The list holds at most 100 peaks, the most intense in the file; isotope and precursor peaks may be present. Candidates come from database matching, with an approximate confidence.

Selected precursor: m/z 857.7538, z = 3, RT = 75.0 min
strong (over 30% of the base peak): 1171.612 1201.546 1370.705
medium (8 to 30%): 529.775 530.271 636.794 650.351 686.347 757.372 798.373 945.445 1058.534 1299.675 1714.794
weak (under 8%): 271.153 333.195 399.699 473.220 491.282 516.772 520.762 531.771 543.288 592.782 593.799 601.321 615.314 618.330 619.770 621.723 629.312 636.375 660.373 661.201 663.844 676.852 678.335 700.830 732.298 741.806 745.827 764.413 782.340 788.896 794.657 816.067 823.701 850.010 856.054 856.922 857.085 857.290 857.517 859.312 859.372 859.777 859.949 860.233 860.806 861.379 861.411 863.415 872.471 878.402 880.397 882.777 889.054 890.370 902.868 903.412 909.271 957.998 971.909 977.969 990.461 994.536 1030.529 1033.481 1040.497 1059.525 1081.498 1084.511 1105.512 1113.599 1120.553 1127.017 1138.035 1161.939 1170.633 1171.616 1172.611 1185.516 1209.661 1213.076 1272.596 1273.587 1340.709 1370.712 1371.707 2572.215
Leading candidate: RNPSDIDFILQAPDQQDEGVWK
Confidence: 99%
Mods: none
Precursor error: -0.2 ppm
Matched intensity: 61%
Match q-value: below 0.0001
Peak labels: b2 = 271.153 | y2 = 333.195 | b7 2+ = 399.699 | b8 2+ = 473.220 | b9-H2O 2+ = 520.762 | b9 2+ = 529.775 | y5 = 618.330 | y11 2+ = 636.794 | b11 2+ = 650.351 | b12-H2O 2+ = 676.852 | y12 2+ = 700.830 | y13 2+ = 757.372 | b7 = 798.373 | y7 = 861.411 | b8 = 945.445 | b18-NH3 2+ = 1033.481 | b9-H2O = 1040.497 | b9 = 1058.534 | b10 = 1171.612 | b10 isotope = 1172.611 | y10 = 1201.546 | b21 2+ = 1213.076 | y11 = 1272.596 | b11 = 1299.675 | b12 = 1370.705 | b12 isotope = 1371.707

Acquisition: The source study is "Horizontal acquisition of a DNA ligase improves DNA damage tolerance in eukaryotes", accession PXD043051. The sample originates from Adineta vaga. The sample: material: whole animal soluble protein extract. Digestion enzyme: trypsin. The measurements were made on timsTOF Pro.